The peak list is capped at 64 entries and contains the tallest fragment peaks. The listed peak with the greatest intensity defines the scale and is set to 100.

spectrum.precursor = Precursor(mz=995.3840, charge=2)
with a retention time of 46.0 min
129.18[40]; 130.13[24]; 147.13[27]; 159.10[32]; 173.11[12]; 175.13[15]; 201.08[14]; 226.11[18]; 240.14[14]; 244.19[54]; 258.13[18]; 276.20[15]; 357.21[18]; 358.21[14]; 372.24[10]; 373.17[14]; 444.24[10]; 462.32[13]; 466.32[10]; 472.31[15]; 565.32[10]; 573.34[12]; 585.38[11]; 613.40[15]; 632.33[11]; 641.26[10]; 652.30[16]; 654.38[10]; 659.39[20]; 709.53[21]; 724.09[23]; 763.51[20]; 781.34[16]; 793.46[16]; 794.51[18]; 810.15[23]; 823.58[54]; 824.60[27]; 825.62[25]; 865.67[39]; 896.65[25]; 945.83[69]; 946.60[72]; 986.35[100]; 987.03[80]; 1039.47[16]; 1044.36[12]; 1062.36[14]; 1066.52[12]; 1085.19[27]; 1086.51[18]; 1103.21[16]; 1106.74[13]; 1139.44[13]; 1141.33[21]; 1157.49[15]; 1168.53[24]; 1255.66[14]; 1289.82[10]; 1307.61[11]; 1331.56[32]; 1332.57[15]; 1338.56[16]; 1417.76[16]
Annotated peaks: y1 +K 147.13, y2 +E 276.20, y3 +W 462.32, y4 +C 565.32, y5 +S 652.30, y6 +E 781.34, y8 +EE 1039.47, y9 +E 1168.53, y10 +Y 1331.56, y14++ 865.67, b6 659.39, b11 1338.56, y1-H2O 129.18, y2-H2O 258.13, y3-H2O 444.24, b6-H2O 641.26, b9-H2O 1062.36, a7 794.51, precursor-H2O++ 986.35, Imm-W 159.10, y10 M+1 1332.57
Likeliest peptide: EMGFGHYEEEESCWEK (prob. 99%)
Modified residues: none | Molecular formula: C86H116N20O31S2 | Precursor error: -1.1 ppm | Explained intensity: 35% | Protein match: Peptidyl-prolyl cis-trans isomerase-like 4 (Ppil4, Q9CXG3) | Measured neutral mass: 1988.753 Da | Residues the ladder does not order: E1-M2, G3-H6

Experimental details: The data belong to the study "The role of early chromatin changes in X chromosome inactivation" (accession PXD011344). Sample origin: Mus musculus. Recorded for this sample: strain: TX1072 female embryonic stem cell line or derived clone; material: embryonic stem cell nuclear extract; extract: anti-FLAG immunoprecipitation, on-bead digest. Digest: trypsin. MS instrument: Orbitrap Fusion | fragmentation: HCD. The fragment scans are low resolution (about ±0.5 m/z).